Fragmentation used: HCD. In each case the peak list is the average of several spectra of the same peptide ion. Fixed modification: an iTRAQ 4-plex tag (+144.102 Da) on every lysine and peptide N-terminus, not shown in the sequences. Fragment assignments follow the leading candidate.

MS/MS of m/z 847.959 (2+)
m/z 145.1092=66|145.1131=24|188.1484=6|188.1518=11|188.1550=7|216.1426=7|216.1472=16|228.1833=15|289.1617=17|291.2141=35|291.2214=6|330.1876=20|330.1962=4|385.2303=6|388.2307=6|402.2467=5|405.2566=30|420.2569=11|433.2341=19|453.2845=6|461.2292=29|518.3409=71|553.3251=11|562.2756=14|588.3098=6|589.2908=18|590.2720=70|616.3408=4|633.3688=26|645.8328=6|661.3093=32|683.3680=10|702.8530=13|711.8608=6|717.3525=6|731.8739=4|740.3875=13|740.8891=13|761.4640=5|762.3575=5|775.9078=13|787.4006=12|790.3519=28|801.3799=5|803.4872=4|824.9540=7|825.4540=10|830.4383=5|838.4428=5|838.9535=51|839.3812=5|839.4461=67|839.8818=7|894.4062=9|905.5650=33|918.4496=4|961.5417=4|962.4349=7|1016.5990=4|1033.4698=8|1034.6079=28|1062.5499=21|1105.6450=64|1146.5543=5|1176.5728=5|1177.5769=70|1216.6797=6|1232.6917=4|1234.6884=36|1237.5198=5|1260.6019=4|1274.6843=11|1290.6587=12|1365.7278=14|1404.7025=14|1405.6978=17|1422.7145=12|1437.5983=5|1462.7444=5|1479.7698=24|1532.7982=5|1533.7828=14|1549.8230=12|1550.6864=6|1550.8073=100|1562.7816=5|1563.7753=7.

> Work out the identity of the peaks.
291.2141 [y1 +K], 405.2566 [y2 +N], 518.3409 [y3 +L], 633.3688 [y4 +D], 905.5650 [y5 +K], 453.2845 [y5 2+], 1034.6079 [y6 +E], 1105.6450 [y7 +A], 553.3251 [y7 2+], 1234.6884 [y8 +E], 1365.7278 [y9 +M], 683.3680 [y9 2+], 1479.7698 [y10 +N], 740.3875 [y10 2+], 216.1472 [b1 +A], 330.1876 [b2 +N], 461.2292 [b3 +M], 590.2720 [b4 +E], 661.3093 [b5 +A], 790.3519 [b6 +E], 1062.5499 [b7 +K], 1177.5769 [b8 +D], 589.2908 [b8 2+], 1290.6587 [b9 +L], 645.8328 [b9 2+], 1404.7025 [b10 +N], 702.8530 [b10 2+], 388.2307 [y2-NH3], 616.3408 [y4-NH3], 1016.5990 [y6-H2O], 1216.6797 [y8-H2O], 1462.7444 [y10-NH3], 731.8739 [y10-NH3 2+], 188.1518 [a1], 433.2341 [a3], 562.2756 [a4], 762.3575 [a6], 838.9535 [p-H2O 2+], 839.4461 [p-NH3 2+], 402.2467 [internal EK], 588.3098 [internal AEKD], 145.1092 [whole tag], 740.8891 [y10 2+ isotope], 1405.6978 [b10 isotope]

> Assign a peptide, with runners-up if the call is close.
1) ANMEAEKDLNK | confident, 99%

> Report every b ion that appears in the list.
b1, b2, b3, b4, b5, b6, b7, b8, b9 and b10.